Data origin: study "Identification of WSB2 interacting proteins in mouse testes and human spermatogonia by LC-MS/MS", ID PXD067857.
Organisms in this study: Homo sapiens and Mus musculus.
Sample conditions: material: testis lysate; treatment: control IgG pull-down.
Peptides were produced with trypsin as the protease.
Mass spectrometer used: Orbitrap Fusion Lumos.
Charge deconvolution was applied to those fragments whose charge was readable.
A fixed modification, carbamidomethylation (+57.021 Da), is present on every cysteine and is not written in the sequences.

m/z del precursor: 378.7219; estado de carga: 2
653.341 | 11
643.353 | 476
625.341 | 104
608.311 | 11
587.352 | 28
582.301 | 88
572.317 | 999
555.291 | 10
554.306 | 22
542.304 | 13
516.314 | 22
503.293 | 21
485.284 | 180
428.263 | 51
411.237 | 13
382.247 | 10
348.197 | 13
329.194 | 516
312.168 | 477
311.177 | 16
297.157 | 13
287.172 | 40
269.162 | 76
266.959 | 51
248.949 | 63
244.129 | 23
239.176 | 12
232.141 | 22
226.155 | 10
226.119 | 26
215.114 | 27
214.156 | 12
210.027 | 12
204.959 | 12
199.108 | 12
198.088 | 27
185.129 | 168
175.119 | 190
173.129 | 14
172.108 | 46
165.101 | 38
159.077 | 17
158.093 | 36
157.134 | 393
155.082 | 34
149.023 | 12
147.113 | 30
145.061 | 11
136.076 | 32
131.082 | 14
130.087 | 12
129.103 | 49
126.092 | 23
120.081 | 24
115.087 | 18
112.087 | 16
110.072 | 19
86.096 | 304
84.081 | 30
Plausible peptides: {"LASGVPGR": "99%"}
Molecular formula: C32H57N11O10; Calculated monoisotopic mass: 755.4290 Da; Cleavages seen: 7 of 7; Taxon: Mus musculus; Neutral mass: 755.429 Da; Stretches of unproven order: none
Ions assigned: 86.096 imm. L/I; 112.087 imm. R-NH3; 131.082 int(AS-CO); 145.061 int(SG); 155.082 int(PG); 157.134 a2; 158.093 y1-NH3; 159.077 int(AS); 175.119 y1; 185.129 b2; 215.114 y2-NH3; 226.119 int(SGV-H2O); 232.141 y2; 244.129 int(SGV); 312.168 y3-NH3; 329.194 y3; 411.237 y4-NH3; 428.263 y4; 485.284 y5; 554.306 y6-H2O; 555.291 y6-NH3; 572.317 y6; 625.341 y7-H2O; 643.353 y7